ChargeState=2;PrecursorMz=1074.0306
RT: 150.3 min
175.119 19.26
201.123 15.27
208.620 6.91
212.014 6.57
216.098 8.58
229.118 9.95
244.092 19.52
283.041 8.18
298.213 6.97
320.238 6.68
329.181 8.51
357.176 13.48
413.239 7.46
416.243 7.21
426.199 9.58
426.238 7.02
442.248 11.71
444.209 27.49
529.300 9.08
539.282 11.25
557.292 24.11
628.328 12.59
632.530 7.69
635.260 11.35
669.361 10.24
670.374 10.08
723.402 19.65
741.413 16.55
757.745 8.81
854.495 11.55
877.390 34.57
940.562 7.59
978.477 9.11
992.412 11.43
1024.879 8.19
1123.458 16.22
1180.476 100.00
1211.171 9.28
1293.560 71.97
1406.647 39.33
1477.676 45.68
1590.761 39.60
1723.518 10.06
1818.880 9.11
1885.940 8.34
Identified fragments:
- y10, 1180.476
- y11, 1293.560
- y13, 1477.676
- y14, 1590.761
- y12, 1406.647
- y7, 877.390
- b4, 444.209
- b5, 557.292
- b7-H2O, 723.402
- int QD, 244.092
- y1, 175.119
- b7, 741.413
- y9, 1123.458
- b2, 201.123
- int LQD, 357.176
- b8, 854.495
- y8, 992.412
- y5, 635.260
- b5-H2O, 539.282
- b6, 670.374
- int DI, 229.118
- b4-H2O, 426.199
- y16, 1818.880
- a5, 529.300
- int QD-CO, 216.098
- b3, 329.181
- int DIIA, 413.239
- int IIA, 298.213
Proposed sequence: SLQDIIAILGMDELSEEDR [0.99]
Chemical formula: C90H151N23O35S
Intensity explained: 81%
Cleavages seen: 13 of 18
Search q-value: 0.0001

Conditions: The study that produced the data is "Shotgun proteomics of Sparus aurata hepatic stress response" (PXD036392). The sample material stems from Sparus aurata. Conditions of this sample: material: liver; trial: net handling; time: 45 days. Protein cleavage by trypsin. Acquired on Q Exactive.